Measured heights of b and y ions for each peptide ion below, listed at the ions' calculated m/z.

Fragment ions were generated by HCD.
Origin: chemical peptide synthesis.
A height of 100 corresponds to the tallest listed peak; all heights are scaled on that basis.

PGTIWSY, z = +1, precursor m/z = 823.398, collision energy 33
155.081 Th / 14 "b2"
182.081 Th / 2 "y1"
256.129 Th / 100 "b3"
269.113 Th / 4 "y2"
369.213 Th / 66 "b4"
455.193 Th / 12 "y3"
555.293 Th / 23 "b5"
642.325 Th / 21 "b6"

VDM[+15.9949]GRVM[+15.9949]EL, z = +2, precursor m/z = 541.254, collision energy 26
132.102 Th / 16 "y1"
215.103 Th / 59 "b2"
261.145 Th / 19 "y2"
337.668 Th / 2 "b6++"
362.138 Th / 18 "b3"
408.180 Th / 22 "y3"
411.186 Th / 35 "b7++"
419.159 Th / 1 "b4"
434.207 Th / 53 "y7++"
475.707 Th / 98 "b8++"
491.720 Th / 70 "y8++"
507.248 Th / 9 "y4"
575.261 Th / 22 "b5"
663.349 Th / 5 "y5"
674.329 Th / 27 "b6"
720.371 Th / 75 "y6"
821.364 Th / 66 "b7"
867.406 Th / 82 "y7"
950.407 Th / 30 "b8"
982.433 Th / 100 "y8"

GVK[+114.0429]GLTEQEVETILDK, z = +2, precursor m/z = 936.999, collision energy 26
147.113 Th / 9 "y1"
262.140 Th / 13 "y2"
375.224 Th / 21 "y3"
399.235 Th / 54 "b3"
488.308 Th / 7 "y4"
569.341 Th / 18 "b5"
589.356 Th / 8 "y5"
670.388 Th / 10 "b6"
718.398 Th / 13 "y6"
799.431 Th / 6 "b7"
817.467 Th / 8 "y7"
858.954 Th / 100 "y14++"
908.489 Th / 13 "y15++"
946.509 Th / 11 "y8"
1056.532 Th / 8 "b9"
1074.568 Th / 16 "y9"
1155.600 Th / 9 "b10"
1203.610 Th / 15 "y10"
1304.658 Th / 44 "y11"
1385.691 Th / 7 "b12"
1417.742 Th / 8 "y12"
1474.764 Th / 63 "y13"
1498.775 Th / 9 "b13"

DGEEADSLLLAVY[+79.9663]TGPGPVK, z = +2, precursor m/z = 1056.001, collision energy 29
302.098 Th / 7 "b3"
431.141 Th / 6 "b4"
497.308 Th / 20 "y5"
502.178 Th / 7 "b5"
554.330 Th / 8 "y6"
655.377 Th / 10 "y7"
817.321 Th / 20 "b8"
898.407 Th / 49 "y8"
930.405 Th / 37 "b9"
997.475 Th / 49 "y9"
998.487 Th / 36 "y19++"
1068.513 Th / 100 "y10"
1114.526 Th / 6 "b11"
1181.597 Th / 62 "y11"
1294.681 Th / 48 "y12"
1407.765 Th / 9 "y13"